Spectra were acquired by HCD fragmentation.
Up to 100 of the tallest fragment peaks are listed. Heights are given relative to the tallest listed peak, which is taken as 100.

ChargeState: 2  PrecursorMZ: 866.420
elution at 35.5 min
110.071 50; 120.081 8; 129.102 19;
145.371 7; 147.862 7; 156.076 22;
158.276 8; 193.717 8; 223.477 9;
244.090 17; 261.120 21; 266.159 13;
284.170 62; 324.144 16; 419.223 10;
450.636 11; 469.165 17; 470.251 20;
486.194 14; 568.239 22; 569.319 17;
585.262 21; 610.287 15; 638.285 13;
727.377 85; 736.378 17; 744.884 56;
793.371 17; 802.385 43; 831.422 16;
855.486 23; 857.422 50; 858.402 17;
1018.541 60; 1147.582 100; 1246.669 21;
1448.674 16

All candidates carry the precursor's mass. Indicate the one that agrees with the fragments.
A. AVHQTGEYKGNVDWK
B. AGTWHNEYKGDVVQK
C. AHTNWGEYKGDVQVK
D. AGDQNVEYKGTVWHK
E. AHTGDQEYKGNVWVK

D (AGDQNVEYKGTVWHK).

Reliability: 99%
Peak assignments:
Imm-H 110.071
y1-H2O 129.102
b3 244.090
y2-H2O 266.159
y2 284.170
WH internal 324.144
b5-NH3 469.165
y3 470.251
b5 486.194
b6-NH3 568.239
y4 569.319
b6 585.262
y6 727.377
y12-NH3++ 736.378
y12++ 744.884
b14++ 793.371
y13++ 802.385
y7 855.486
p-H2O++ 857.422
y8 1018.541
y9 1147.582
y10 1246.669
b13 1448.674